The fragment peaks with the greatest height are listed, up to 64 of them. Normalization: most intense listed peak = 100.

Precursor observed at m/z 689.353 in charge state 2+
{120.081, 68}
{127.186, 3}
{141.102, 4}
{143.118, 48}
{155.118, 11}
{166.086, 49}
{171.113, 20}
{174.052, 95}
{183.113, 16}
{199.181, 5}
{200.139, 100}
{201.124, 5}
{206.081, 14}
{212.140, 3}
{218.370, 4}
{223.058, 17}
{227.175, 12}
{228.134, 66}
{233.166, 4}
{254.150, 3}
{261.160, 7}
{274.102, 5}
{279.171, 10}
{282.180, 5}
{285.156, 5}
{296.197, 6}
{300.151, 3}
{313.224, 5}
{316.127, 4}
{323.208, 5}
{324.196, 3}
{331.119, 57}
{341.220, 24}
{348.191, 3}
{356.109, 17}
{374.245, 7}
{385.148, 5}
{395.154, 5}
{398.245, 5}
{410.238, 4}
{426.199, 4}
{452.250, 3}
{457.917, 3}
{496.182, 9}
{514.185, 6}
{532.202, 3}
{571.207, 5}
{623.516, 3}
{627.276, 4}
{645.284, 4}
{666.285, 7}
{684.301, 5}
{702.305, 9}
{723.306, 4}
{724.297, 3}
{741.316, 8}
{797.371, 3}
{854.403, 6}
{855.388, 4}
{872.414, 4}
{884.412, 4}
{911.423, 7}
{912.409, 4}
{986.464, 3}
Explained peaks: 166.086 -> y1, 279.171 -> y2, 228.134 -> b2, 341.220 -> b3, 398.245 -> b4, 872.414 -> b10, 261.160 -> y2-H2O, 323.208 -> b3-H2O, 324.196 -> b3-NH3, 854.403 -> b10-H2O, 855.388 -> b10-NH3, 911.423 -> b11-H2O, 912.409 -> b11-NH3, 200.139 -> a2, 313.224 -> a3, 143.118 -> int. IG-CO, 171.113 -> int. IG, 199.181 -> int. LI-CO, 227.175 -> int. LI, 274.102 -> int. GSE, 285.156 -> int. IGGG, 120.081 -> imm F
Match: NLIGGGSGSEGLGLF [0.85]
Bond coverage: 6 of 14
Termini: one end was not made by the enzyme
Order not shown by the fragments: N1-L2, G5-E10, G11-G13

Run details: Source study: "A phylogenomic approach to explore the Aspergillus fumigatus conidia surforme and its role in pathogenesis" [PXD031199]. Conditions of this sample: material: conidial surface peptides (trypsin shaving); medium: potato dextrose agar. Proteolysis: trypsin. Data were collected on Q Exactive HF.